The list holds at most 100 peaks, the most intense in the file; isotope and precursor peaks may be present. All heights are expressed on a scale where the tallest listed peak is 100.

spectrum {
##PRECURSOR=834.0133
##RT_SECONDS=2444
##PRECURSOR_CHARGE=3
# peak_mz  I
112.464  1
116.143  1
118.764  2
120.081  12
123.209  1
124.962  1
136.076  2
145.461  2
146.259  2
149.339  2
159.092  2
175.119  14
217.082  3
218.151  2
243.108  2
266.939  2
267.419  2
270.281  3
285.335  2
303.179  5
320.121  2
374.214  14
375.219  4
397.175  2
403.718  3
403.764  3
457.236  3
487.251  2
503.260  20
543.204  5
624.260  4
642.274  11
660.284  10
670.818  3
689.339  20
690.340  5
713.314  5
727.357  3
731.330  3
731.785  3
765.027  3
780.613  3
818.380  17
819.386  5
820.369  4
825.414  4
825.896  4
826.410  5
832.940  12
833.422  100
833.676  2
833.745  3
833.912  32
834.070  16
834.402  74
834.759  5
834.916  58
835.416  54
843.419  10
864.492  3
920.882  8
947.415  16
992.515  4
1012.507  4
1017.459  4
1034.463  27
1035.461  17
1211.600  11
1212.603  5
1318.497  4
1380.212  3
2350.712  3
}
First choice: ESQDTVAENDDGGFSEEWEAQR isolated at M+1
Estimated confidence: very likely
Bond coverage: 12 of 21
Source protein: Presenilin-1 (PSEN1, P49768)
Species: Homo sapiens
Precursor neutral mass: 2499.018 Da (M+1 peak)
Peak annotations: imm(F) 120.081, imm(W) 159.092, y1 175.119, b2 217.082, y2 303.179, y3 374.214, y3 iso1 375.219, y4 503.260, b5-H2O 543.204, b6-H2O 642.274, b6 660.284, y5 689.339, y5 iso1 690.340, b7-H2O 713.314, b7 731.330, y6 818.380, y6 iso1 819.386, precursor+++ 833.676, y7 947.415, y8 1034.463, y8 iso1 1035.461, b13 1318.497

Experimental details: The sample analysed here came from Homo sapiens. Peptides were produced with trypsin as the protease. How were the ions fragmented? By HCD.